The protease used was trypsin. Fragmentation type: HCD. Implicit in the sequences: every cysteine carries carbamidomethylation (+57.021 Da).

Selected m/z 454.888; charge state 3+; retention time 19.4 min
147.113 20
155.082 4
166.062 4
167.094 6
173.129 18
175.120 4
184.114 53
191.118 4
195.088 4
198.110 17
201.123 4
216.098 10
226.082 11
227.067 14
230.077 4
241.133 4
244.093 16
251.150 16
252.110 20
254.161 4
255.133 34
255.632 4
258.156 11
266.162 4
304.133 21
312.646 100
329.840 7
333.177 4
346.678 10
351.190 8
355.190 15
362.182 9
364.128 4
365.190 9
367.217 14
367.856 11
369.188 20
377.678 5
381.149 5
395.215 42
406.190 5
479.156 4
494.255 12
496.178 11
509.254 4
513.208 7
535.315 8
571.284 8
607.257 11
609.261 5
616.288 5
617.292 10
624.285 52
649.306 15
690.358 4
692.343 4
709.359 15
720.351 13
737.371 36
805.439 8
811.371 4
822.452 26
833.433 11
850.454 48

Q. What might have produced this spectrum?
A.
1) RTHNDIIHNEN, confident

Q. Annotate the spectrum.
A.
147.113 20 ?
155.082 4 ?
166.062 4 ?
167.094 6 ?
173.129 18 ?
175.120 4 ?
184.114 53 ?
191.118 4 ?
195.088 4 ?
198.110 17 b3^2+
201.123 4 ?
216.098 10 ?
226.082 11 ?
227.067 14 ?
230.077 4 int. ND
241.133 4 ?
244.093 16 y2-18
251.150 16 int. IH
252.110 20 int. HN
254.161 4 ?
255.133 34 b4^2+
255.632 4 ?
258.156 11 b2
266.162 4 ?
304.133 21 b5-17^2+
312.646 100 b5^2+
329.840 7 ?
333.177 4 ?
346.678 10 ?
351.190 8 ?
355.190 15 ?
362.182 9 ?
364.128 4 ?
365.190 9 int. IHN
367.217 14 a3
367.856 11 ?
369.188 20 b6^2+
377.678 5 ?
381.149 5 int. HNE
395.215 42 b3
406.190 5 ?
479.156 4 ?
494.255 12 b8^2+
496.178 11 y4-17
509.254 4 b4
513.208 7 y4
535.315 8 ?
571.284 8 ?
607.257 11 b5-17
609.261 5 y5-17
616.288 5 ?
617.292 10 ?
624.285 52 b5
649.306 15 ?
690.358 4 ?
692.343 4 ?
709.359 15 ?
720.351 13 ?
737.371 36 b6
805.439 8 ?
811.371 4 ?
822.452 26 ?
833.433 11 b7-17
850.454 48 b7

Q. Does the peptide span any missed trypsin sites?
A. The missed-cleavage count is 1, with no cut after R1.

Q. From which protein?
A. Ezrin (EZR, F7BPT4), residues 625 to 635.